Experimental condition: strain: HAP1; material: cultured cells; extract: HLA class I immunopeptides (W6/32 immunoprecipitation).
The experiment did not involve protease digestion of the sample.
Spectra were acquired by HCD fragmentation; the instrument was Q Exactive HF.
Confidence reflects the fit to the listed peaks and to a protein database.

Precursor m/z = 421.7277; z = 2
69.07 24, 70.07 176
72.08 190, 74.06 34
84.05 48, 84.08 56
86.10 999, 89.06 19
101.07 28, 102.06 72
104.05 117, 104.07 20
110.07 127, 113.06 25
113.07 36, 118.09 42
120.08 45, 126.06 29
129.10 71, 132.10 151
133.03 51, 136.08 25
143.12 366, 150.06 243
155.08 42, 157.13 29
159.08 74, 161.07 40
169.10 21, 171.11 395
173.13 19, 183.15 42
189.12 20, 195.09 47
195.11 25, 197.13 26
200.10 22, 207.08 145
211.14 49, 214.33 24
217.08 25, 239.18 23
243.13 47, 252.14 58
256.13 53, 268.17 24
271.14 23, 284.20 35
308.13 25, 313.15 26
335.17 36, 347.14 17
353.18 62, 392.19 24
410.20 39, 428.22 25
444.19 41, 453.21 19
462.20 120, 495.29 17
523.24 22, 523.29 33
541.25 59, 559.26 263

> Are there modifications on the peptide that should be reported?
No, nothing to report.

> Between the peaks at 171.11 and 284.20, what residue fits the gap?
Difference 113.09, in line with leucine or isoleucine (L/I) (residue mass 113.08).

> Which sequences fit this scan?
  AVIPPGTGM - 0.99

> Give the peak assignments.
imm. L/I = 86.10, b2 = 171.11, a2 = 143.12, y6 = 559.26, y1 = 150.06, imm. V = 72.08, imm. P = 70.07, y2 = 207.08, y5 = 462.20, imm. M = 104.05, GT internal = 159.08, PPGT internal = 353.18, y6-H2O = 541.25, PPG internal = 252.14, PGT internal = 256.13, IP internal = 211.14, PG internal = 155.08, IP-CO internal = 183.15, y5-H2O = 444.19, PPGTG internal = 410.20, b3 = 284.20, imm. T = 74.06, PGTG internal = 313.15, y3 = 308.13, PP internal = 195.11, y4-H2O = 347.14

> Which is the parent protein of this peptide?
Iron-responsive element-binding protein 2 (IREB2, P48200), residues 243 to 251.